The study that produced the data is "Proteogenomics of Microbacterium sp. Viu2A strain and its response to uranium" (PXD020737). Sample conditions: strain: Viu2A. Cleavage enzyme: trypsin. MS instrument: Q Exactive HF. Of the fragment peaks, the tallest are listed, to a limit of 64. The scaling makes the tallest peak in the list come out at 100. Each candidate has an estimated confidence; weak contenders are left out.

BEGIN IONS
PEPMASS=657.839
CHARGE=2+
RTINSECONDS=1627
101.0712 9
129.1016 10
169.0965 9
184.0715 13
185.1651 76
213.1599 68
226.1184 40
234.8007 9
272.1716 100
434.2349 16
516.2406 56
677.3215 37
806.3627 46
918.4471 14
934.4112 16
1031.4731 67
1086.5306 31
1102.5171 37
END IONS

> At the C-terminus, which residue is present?
R, that is, arginine.

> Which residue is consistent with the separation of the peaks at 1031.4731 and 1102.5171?
Gap 71.0440: alanine (A), residue mass 71.0371.

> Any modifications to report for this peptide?
The answer is no.

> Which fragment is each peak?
[(185.1651, "a2"), (213.1599, "b2"), (1031.4731, "y10"), (516.2406, "y10^2+"), (806.3627, "y8"), (226.1184, "internal PQ"), (1102.5171, "y11"), (677.3215, "y7"), (434.2349, "y4"), (169.0965, "internal AP"), (101.0712, "immonium Q")]

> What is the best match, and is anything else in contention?
VIAPQEGADASTR (confident)

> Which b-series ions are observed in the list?
b2.

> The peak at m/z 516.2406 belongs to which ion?
The peak at m/z 516.2406 is y10^2+: the last 10 residues (PQEGADASTR), charge 2+.

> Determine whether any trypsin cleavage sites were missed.
Missed cleavages: none.

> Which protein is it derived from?
Class I SAM-dependent RNA methyltransferase (F6W70_15270, A0AAD3X3B6, Microbacterium maritypicum), residues 46 to 58; the same sequence is also encoded elsewhere (other genes: 2).